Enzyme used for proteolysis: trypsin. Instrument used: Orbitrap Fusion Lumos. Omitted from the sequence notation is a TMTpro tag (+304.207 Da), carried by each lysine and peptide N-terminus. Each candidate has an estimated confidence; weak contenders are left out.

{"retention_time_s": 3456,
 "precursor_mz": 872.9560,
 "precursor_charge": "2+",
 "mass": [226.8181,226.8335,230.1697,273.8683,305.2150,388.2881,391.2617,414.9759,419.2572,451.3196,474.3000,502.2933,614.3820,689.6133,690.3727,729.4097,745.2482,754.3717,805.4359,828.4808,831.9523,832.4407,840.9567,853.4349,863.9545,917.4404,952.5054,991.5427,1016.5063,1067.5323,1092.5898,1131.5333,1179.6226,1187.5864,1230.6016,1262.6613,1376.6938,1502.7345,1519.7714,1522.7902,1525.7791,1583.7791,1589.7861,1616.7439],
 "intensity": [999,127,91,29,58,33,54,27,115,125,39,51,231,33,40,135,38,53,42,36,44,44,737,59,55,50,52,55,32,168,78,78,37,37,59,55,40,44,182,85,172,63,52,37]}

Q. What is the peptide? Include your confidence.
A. NM(ox)STYVDYK - 99%

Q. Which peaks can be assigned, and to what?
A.
451.3196: y1 +K
614.3820: y2 +Y
729.4097: y3 +D
828.4808: y4 +V
991.5427: y5 +Y
1092.5898: y6 +T
1179.6226: y7 +S
419.2572: b1 +N
754.3717: b4 +M(ox)ST
917.4404: b5 +Y
1016.5063: b6 +V
1131.5333: b7 +D
1262.6613: y8-CH4SO
502.2933: b2-CH4SO
690.3727: b4-CH4SO
853.4349: b5-CH4SO
952.5054: b6-CH4SO
1067.5323: b7-CH4SO
1230.6016: b8-CH4SO
391.2617: a1
840.9567: precursor-CH4SO^2+
863.9545: precursor-H2O^2+
305.2150: whole tag

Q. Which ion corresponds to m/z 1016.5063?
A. What appears at m/z 1016.5063 is b6, namely the first 6 residues (NMSTYV), charge 1+.

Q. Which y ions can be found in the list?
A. y1, y2, y3, y4, y5, y6 and y7.

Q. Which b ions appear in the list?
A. b1, b4, b5, b6 and b7.